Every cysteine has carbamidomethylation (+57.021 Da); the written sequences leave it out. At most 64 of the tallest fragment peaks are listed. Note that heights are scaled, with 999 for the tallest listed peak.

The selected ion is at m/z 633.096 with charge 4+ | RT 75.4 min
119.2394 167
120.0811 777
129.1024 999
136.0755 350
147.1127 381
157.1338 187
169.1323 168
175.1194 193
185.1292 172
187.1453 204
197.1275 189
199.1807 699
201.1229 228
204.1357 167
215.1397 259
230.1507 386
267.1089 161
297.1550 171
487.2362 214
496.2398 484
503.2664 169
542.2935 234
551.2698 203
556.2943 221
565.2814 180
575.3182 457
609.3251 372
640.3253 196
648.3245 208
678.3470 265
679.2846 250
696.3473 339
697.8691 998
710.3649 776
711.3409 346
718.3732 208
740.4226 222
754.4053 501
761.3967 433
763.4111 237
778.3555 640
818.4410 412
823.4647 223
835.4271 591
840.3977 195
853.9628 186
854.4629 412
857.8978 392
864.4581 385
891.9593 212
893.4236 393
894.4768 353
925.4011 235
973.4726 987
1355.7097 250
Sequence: TKPVTGN[+0.9840]LRPEEALQALTIYEGK [fair, 70%]
Neutral mass: 2528.355 Da
Identified fragments: 129.1024 = y1-H2O, 697.8691 = b13^2+, 710.3649 = y6, 754.4053 = b14^2+, 496.2398 = y4, 818.4410 = b15^2+, 230.1507 = b2, 147.1127 = y1, 609.3251 = y5, 894.4768 = y8, 136.0755 = immonium Y, 823.4647 = y7, 853.9628 = b16^2+, 503.2664 = b14^3+, 204.1357 = y2

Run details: Species: Mus musculus. The sample: material: primary myoblasts; genotype: floxed control (Tnf flox); time: 2 days differentiation; extract: cytoplasmic protein fraction. Proteolysis: trypsin. Fragment spectra were generated by HCD and measured on Orbitrap Exploris 480.